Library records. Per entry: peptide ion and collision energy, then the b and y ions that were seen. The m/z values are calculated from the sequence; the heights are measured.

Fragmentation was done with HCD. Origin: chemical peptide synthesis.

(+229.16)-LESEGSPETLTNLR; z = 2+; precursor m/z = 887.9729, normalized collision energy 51
<pre>
- 175.119 <100> (y1)
- 288.203 <90> (y2)
- 343.254 <42> (b1)
- 402.246 <8> (y3)
- 472.297 <41> (b2)
- 503.294 <3> (y4)
- 559.329 <18> (b3)
- 616.378 <2> (y5)
- 688.371 <19> (b4)
- 717.425 <4> (y6)
- 745.393 <24> (b5)
- 832.425 <15> (b6)
- 1058.520 <2> (b8)
</pre>

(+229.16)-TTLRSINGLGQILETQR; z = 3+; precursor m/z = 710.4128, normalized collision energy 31
<pre>
- 175.119 <50> (y1)
- 351.229 <17> (b4 2+)
- 394.745 <8> (b5 2+)
- 404.225 <42> (y3)
- 508.309 <8> (b7 2+)
- 533.268 <17> (y4)
- 536.819 <17> (b8 2+)
- 593.361 <25> (b9 2+)
- 621.872 <17> (b10 2+)
- 646.352 <42> (y5)
- 685.901 <58> (b11 2+)
- 742.443 <67> (b12 2+)
- 759.436 <25> (y6)
- 798.985 <42> (b13 2+)
- 849.487 <8> (y15 2+)
- 863.507 <100> (b14 2+)
- 900.010 <17> (y16 2+)
- 914.031 <25> (b15 2+)
- 944.516 <50> (y8)
- 978.060 <33> (b16 2+)
- 1057.600 <8> (y9)
- 1114.621 <17> (y10)
- 1228.664 <8> (y11)
- 1428.781 <8> (y13)
</pre>

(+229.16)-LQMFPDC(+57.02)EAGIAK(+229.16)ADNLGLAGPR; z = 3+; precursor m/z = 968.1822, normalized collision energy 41
<pre>
- 175.119 <14> (y1)
- 272.172 <8> (y2)
- 329.193 <16> (y3)
- 343.254 <69> (b1)
- 400.230 <10> (y4)
- 471.313 <100> (b2)
- 570.336 <14> (y6)
- 602.353 <69> (b3)
- 670.896 <8> (y11 2+)
- 683.420 <9> (y7)
- 706.415 <9> (y12 2+)
- 749.422 <52> (b4)
- 762.957 <3> (y13 2+)
- 791.467 <5> (y14 2+)
- 797.463 <70> (y8)
- 826.986 <9> (y15 2+)
- 912.490 <10> (y9)
- 961.501 <21> (b6)
- 971.523 <10> (y17 2+)
- 983.527 <19> (y10)
- 1053.542 <4> (b15 2+)
- 1077.562 <6> (y19 2+)
- 1250.575 <7> (b8)
- 1340.785 <6> (y11)
- 1378.633 <6> (b10)
- 1411.822 <9> (y12)
</pre>

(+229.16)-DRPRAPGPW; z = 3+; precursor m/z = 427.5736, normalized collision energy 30
<pre>
- 205.097 <4> (y1)
- 251.153 <50> (b2 2+)
- 302.150 <54> (y2)
- 345.197 <19> (b1)
- 359.171 <8> (y3)
- 377.730 <15> (b4 2+)
- 413.248 <19> (b5 2+)
- 456.224 <19> (y4)
- 461.775 <8> (b6 2+)
- 468.762 <27> (y8 2+)
- 490.285 <100> (b7 2+)
- 538.812 <8> (b8 2+)
- 780.415 <19> (y7)
</pre>

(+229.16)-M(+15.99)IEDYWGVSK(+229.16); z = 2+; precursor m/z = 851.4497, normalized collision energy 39
<pre>
- 376.276 <66> (y1)
- 377.206 <36> (b1)
- 463.308 <100> (y2)
- 490.290 <6> (b2)
- 562.376 <22> (y3)
- 619.398 <80> (y4)
- 734.359 <14> (b4)
- 805.477 <46> (y5)
- 897.423 <6> (b5)
- 968.540 <42> (y6)
- 1083.567 <12> (y7)
- 1140.523 <2> (b7)
- 1212.610 <10> (y8)
- 1325.694 <6> (y9)
</pre>